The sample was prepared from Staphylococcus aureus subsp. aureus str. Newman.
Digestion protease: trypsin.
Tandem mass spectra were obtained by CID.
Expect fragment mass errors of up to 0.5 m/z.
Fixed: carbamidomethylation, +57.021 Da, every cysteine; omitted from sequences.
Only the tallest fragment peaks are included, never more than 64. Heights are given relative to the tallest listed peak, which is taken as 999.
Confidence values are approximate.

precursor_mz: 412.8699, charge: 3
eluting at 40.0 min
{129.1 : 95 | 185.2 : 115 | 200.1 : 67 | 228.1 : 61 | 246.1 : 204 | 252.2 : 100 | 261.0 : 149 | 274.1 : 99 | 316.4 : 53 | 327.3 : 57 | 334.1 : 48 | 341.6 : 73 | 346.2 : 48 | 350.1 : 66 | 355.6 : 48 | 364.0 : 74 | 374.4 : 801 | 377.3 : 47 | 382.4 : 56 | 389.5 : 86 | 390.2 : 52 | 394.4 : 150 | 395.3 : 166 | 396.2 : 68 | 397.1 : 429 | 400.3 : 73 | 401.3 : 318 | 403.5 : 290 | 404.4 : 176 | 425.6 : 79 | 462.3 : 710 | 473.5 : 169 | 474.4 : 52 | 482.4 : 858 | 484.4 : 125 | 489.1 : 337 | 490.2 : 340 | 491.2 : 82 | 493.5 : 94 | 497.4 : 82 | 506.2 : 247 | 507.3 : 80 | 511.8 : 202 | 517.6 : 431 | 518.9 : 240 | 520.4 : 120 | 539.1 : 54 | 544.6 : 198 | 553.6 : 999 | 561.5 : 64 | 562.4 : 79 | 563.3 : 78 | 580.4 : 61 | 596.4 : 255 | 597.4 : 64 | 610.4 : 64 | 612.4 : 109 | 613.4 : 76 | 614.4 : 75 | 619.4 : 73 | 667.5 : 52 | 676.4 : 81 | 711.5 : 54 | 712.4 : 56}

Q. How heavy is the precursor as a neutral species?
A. The m/z less the proton mass (1.00728), all multiplied by 3, is 1235.588 Da.

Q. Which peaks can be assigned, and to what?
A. 246.1 (a2), 252.2 (y2), 274.1 (b2), 382.4 (y6²⁺), 389.5 (y3), 482.4 (y8²⁺), 484.4 (b8-H2O²⁺), 493.5 (b8²⁺), 520.4 (y4)

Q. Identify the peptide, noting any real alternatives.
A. CILSNEMHPK[+8.0142]
Estimated confidence: very high, 98%

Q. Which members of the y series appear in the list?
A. y2, y3, y4, y6 and y8.

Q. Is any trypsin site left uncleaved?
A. There are none.